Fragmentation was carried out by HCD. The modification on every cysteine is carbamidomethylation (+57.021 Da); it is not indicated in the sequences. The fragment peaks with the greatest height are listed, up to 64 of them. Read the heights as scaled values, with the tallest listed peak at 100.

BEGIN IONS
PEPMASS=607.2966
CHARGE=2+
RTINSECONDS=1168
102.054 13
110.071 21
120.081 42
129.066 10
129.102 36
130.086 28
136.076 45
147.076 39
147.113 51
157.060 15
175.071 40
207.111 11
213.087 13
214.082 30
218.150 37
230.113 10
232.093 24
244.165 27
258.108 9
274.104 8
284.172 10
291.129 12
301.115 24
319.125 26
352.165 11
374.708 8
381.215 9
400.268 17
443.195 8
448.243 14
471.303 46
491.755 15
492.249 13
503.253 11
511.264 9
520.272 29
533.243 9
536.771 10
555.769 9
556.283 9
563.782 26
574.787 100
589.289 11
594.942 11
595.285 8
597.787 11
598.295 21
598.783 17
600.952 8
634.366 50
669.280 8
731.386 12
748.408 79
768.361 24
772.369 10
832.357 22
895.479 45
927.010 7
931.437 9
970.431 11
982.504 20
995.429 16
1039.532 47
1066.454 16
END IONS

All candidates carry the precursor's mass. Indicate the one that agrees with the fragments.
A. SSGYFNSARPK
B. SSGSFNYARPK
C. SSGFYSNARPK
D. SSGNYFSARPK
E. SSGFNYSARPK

SSGSFNYARPK, listed as B.

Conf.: 90%
Identified fragments: 147.113 y1, 244.165 y2, 400.268 y3, 471.303 y4, 634.366 y5, 748.408 y6, 374.708 y6++, 895.479 y7, 448.243 y7++, 982.504 y8, 491.755 y8++, 1039.532 y9, 520.272 y9++, 563.782 y10++, 175.071 b2, 232.093 b3, 319.125 b4, 970.431 b9, 129.102 y1-H2O, 130.086 y1-NH3, 731.386 y6-NH3, 511.264 y9-H2O++, 157.060 b2-H2O, 214.082 b3-H2O, 301.115 b4-H2O, 147.076 a2, 291.129 a4, 598.295 precursor-H2O++, 598.783 precursor-NH3++, 120.081 immonium F, 136.076 immonium Y